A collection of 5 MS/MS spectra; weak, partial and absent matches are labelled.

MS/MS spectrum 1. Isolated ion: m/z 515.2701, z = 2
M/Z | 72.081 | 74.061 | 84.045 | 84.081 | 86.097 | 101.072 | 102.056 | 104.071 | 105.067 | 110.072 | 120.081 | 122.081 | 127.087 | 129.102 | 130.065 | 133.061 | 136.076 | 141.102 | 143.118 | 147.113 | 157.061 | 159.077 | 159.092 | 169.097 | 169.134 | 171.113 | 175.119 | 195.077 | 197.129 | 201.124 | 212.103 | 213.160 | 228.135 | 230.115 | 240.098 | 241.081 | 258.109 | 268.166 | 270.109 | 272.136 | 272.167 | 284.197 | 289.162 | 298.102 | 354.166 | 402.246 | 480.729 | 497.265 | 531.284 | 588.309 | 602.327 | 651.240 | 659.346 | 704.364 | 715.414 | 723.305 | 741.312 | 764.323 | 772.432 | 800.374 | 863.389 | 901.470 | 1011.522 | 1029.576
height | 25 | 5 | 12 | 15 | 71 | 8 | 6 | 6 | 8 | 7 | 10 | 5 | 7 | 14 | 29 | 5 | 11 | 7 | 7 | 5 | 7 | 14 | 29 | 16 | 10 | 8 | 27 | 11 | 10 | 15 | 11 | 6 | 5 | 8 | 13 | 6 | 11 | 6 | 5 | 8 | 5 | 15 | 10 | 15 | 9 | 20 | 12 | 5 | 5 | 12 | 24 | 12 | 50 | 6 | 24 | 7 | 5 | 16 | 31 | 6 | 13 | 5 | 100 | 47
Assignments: {"y1": 175.119, "y5": 588.309, "y6": 659.346, "y7": 772.432, "y8": 901.470, "b2": 258.109, "b2-H2O": 240.098, "b2-NH3": 241.081, "b3-NH3": 354.166, "a1": 101.072, "a2": 230.115, "imm E-H2O": 84.045, "imm L/I": 86.097, "imm E": 102.056}
Candidate sequences:
1) QEIADLQGR (strong)
Matched intensity: 28%

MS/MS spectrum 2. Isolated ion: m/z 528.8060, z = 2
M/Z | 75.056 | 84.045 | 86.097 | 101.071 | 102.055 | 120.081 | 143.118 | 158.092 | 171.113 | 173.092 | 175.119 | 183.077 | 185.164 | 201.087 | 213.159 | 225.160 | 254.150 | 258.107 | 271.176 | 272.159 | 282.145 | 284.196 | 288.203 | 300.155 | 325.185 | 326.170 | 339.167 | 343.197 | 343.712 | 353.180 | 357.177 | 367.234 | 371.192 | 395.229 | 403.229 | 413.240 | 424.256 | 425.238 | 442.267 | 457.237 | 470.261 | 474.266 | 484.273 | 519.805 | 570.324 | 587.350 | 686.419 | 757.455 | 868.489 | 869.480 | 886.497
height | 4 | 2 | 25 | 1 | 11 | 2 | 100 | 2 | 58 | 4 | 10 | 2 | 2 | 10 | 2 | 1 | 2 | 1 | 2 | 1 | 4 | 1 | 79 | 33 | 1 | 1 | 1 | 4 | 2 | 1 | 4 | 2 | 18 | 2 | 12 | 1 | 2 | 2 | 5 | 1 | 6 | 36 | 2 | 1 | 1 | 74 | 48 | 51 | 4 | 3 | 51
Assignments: {"y1": 175.119, "y2": 288.203, "y3": 403.229, "y4": 474.266, "y5": 587.350, "y6": 686.419, "y6^2+": 343.712, "y7": 757.455, "y8": 886.497, "b2": 171.113, "b3": 300.155, "b4": 371.192, "b5": 470.261, "y1-NH3": 158.092, "y2-NH3": 271.176, "y4-NH3": 457.237, "y5-NH3": 570.324, "y8-H2O": 868.489, "y8-NH3": 869.480, "b3-H2O": 282.145, "b4-H2O": 353.180, "a2": 143.118, "a3": 272.159, "a4": 343.197, "a5": 442.267, "precursor-H2O^2+": 519.805, "int EA-CO": 173.092, "int EA-H2O": 183.077, "int VL-CO": 185.164, "int EA": 201.087, "int VL": 213.159, "int AVL": 284.196, "int IEAV": 413.240, "imm E-H2O": 84.045, "imm L/I": 86.097, "imm E": 102.055}
Candidate sequences:
1) GIEAVLADLR (very strong)
Matched intensity: 96%

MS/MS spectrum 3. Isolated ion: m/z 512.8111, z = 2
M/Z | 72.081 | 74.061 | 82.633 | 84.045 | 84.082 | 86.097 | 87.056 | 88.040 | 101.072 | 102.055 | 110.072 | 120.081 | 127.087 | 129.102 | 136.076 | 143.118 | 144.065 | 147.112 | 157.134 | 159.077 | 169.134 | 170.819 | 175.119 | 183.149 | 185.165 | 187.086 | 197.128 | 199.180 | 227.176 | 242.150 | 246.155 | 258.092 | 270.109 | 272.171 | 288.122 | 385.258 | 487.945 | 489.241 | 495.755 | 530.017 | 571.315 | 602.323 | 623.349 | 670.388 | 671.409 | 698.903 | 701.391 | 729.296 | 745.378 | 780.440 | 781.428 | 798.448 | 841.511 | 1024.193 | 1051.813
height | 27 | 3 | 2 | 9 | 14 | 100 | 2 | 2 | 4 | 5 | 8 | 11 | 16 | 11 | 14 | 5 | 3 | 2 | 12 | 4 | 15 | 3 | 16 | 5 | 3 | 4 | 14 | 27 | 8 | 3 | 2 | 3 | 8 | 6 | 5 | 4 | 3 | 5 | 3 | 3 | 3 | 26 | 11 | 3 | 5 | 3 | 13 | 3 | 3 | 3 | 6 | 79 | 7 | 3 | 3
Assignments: {"y1": 175.119, "y2": 272.171, "y3": 385.258, "y5": 571.315, "y6": 670.388, "y7": 798.448, "b2": 227.176, "y7-H2O": 780.440, "y7-NH3": 781.428, "b6-NH3": 623.349, "a2": 199.180, "int IQ": 242.150, "imm V": 72.081, "imm Q-NH3": 84.045, "imm L/I": 86.097, "imm D": 88.040, "imm Q": 101.072}
Candidate sequences:
1) IIQVADIPR (moderate)

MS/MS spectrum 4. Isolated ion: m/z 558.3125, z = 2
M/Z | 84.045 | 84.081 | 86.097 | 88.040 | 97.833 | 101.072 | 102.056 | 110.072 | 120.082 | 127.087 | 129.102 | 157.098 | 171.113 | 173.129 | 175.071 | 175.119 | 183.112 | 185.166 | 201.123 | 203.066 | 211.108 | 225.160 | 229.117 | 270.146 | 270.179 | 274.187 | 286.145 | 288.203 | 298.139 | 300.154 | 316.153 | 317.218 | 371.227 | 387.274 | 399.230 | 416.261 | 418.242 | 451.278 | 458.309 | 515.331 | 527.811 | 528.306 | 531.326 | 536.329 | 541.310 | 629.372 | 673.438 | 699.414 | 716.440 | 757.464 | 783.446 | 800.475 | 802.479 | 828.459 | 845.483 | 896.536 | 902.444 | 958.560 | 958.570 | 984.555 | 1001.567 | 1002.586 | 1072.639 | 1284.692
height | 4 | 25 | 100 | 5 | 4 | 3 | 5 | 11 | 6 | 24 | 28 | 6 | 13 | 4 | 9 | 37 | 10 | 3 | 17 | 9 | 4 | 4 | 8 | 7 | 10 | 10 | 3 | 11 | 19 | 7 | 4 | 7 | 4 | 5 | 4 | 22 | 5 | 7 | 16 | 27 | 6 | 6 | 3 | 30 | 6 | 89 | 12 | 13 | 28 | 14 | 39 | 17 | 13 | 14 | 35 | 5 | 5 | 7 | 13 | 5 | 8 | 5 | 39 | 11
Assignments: {"y1": 175.119, "y2": 274.187, "y3": 387.274, "y4": 458.309, "y7": 800.475, "b2": 201.123, "b3": 316.153, "y7-NH3": 783.446, "b2-H2O": 183.112, "b3-H2O": 298.139, "a2": 173.129, "imm E-H2O": 84.045, "imm L/I": 86.097, "imm D": 88.040, "imm E": 102.056}
Candidate sequences:
1) SLDEGRAIVR (strong)
Matched intensity: 31%

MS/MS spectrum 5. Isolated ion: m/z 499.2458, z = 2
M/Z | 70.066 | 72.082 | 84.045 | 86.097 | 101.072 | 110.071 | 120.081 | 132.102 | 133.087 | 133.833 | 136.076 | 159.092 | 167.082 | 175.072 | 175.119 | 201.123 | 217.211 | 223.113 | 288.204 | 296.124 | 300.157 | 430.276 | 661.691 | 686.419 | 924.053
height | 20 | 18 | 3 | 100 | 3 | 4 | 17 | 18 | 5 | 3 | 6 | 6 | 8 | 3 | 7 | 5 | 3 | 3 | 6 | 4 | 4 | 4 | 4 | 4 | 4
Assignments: no ion series assigned
Candidate sequences: unknown

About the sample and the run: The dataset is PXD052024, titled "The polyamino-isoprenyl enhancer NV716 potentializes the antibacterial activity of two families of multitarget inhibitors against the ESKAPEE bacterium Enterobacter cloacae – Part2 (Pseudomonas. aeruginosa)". Organism: Pseudomonas aeruginosa BWHPSA046. Target proteins of the cyclophostin/cyclipostin analog inhibitor probe CyC32yne were captured from a total lysate of Pseudomonas aeruginosa PAO1 by click-chemistry activity-based protein profiling. Probe-treated lysate was compared with a DMSO control lysate by label-free proteomics. Enzyme: trypsin. Instrument | Q Exactive Plus. Fragments with a clear isotope pattern were recalculated as singly charged ions.